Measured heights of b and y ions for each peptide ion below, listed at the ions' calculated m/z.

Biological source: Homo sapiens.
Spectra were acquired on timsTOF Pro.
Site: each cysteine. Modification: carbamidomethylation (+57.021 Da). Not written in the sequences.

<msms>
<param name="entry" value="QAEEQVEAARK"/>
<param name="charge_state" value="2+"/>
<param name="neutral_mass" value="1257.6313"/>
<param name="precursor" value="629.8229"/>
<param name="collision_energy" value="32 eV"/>
<Mz>374.25 445.29 458.19 574.33 586.25 1059.54</Mz>
<i>44.7 19.3 100.0 30.0 40.0 32.0</i>
<label>"y(3)" "y(4)" "b(4)" "y(5)" "b(5)" "y(9)"</label>
</msms>

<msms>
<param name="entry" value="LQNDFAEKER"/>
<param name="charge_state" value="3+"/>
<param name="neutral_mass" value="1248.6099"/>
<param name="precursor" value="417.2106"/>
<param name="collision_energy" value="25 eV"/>
<Mz>304.16 356.19 390.21 432.26 447.72 471.22 504.74 561.30 618.29 632.34 779.40 894.43 1008.47</Mz>
<i>46.4 76.1 94.2 54.3 89.1 43.5 52.9 26.1 42.0 82.6 100.0 78.3 45.7</i>
<label>"y(2)" "b(3)" "y(6)^2+" "y(3)" "y(7)^2+" "b(4)" "y(8)^2+" "y(4)" "b(5)" "y(5)" "y(6)" "y(7)" "y(8)"</label>
</msms>

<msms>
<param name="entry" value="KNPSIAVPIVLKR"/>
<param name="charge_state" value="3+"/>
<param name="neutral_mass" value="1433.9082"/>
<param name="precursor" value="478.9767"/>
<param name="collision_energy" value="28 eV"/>
<Mz>243.15 306.18 363.26 416.30 427.23 504.85 510.32 515.37 540.31 611.35 628.45 710.42 725.50 824.57 895.61 920.56 1095.72</Mz>
<i>49.0 43.3 57.7 55.3 31.7 40.9 30.8 55.8 41.8 19.2 48.1 57.7 100.0 26.0 22.6 29.8 37.5</i>
<label>"b(2)" "b(6)^2+" "y(6)^2+" "y(3)" "b(4)" "y(9)^2+" "b(10)^2+" "y(4)" "b(5)" "b(6)" "y(5)" "b(7)" "y(6)" "y(7)" "y(8)" "b(9)" "y(10)"</label>
</msms>

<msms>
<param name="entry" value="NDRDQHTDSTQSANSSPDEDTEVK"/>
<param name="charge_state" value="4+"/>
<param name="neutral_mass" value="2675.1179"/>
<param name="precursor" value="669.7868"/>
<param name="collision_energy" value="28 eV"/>
<Mz>383.66 466.71 476.27 491.70 501.21 510.23 535.22 585.74 591.30 649.77 693.29 720.34 728.81 766.32 785.83 829.34 835.37 867.37 872.86 932.42 982.40 1019.45 1106.48</Mz>
<i>78.3 66.1 38.1 69.3 38.6 100.0 59.3 41.3 11.6 37.0 41.8 41.8 36.0 20.6 56.6 64.0 32.3 36.5 29.1 46.0 37.6 34.4 30.2</i>
<label>"b(6)^2+" "y(8)^2+" "y(4)" "b(8)^2+" "b(4)" "y(9)^2+" "b(9)^2+" "b(10)^2+" "y(5)" "b(11)^2+" "b(12)^2+" "y(6)" "b(13)^2+" "b(6)" "b(14)^2+" "b(15)^2+" "y(7)" "b(7)" "b(16)^2+" "y(8)" "b(8)" "y(9)" "y(10)"</label>
</msms>

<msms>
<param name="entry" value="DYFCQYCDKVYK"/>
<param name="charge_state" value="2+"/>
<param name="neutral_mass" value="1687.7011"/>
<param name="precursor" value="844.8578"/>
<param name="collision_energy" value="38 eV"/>
<Mz>279.10 409.24 426.17 586.20 652.37 714.26 812.40 975.46 1037.35 1103.52 1542.60</Mz>
<i>62.5 50.9 62.5 82.1 100.0 33.0 55.4 9.8 64.3 42.0 18.8</i>
<label>"b(2)" "y(3)" "b(3)" "b(4)" "y(5)" "b(5)" "y(6)" "y(7)" "b(7)" "y(8)" "b(11)"</label>
</msms>